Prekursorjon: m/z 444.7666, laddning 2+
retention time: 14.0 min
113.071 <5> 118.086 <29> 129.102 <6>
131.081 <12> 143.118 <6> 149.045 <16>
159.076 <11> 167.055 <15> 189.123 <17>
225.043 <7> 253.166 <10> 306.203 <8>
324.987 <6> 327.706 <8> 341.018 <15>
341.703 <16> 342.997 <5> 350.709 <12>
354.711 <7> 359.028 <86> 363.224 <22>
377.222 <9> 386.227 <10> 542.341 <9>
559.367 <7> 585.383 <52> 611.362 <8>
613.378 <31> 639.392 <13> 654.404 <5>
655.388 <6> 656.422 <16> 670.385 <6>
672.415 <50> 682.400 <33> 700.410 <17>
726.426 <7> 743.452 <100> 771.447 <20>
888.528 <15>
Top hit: IRKSGASAV
Conf.: 99%
Elemental formula: C37H69N13O12
Monoisotopic mass: 887.5189 Da
Error: -0.2 ppm
Intensity explained: 59%
Backbone bonds with an ion: 4 of 8
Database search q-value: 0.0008
Protein: RNA polymerase II elongation factor ELL (ELL, P55199)
Residues: 188-196
Taxon: Homo sapiens
Observed mass: 887.519 Da
Peak annotations:
113.071 <5> [?] 118.086 <29> [y(1)+] 129.102 <6> [?]
131.081 <12> [?] 143.118 <6> [?] 149.045 <16> [?]
159.076 <11> [?] 167.055 <15> [?] 189.123 <17> [y(2)+]
225.043 <7> [?] 253.166 <10> [b(2)-NH3+] 306.203 <8> [?]
324.987 <6> [?] 327.706 <8> [?] 341.018 <15> [?]
341.703 <16> [b(7)-H2O++] 342.997 <5> [?] 350.709 <12> [b(7)++]
354.711 <7> [?] 359.028 <86> [?] 363.224 <22> [?]
377.222 <9> [b(8)-H2O++] 386.227 <10> [b(8)++] 542.341 <9> [b(5)+]
559.367 <7> [?] 585.383 <52> [a(6)+] 611.362 <8> [?]
613.378 <31> [b(6)+] 639.392 <13> [?] 654.404 <5> [?]
655.388 <6> [?] 656.422 <16> [?] 670.385 <6> [?]
672.415 <50> [a(7)+] 682.400 <33> [b(7)-H2O+] 700.410 <17> [b(7)+]
726.426 <7> [?] 743.452 <100> [a(8)+] 771.447 <20> [b(8)+]
888.528 <15> [precursor+]

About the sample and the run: The specimen is from Homo sapiens. The peptides went into the measurement without being digested by a protease. The instrument in this experiment was orbitrap.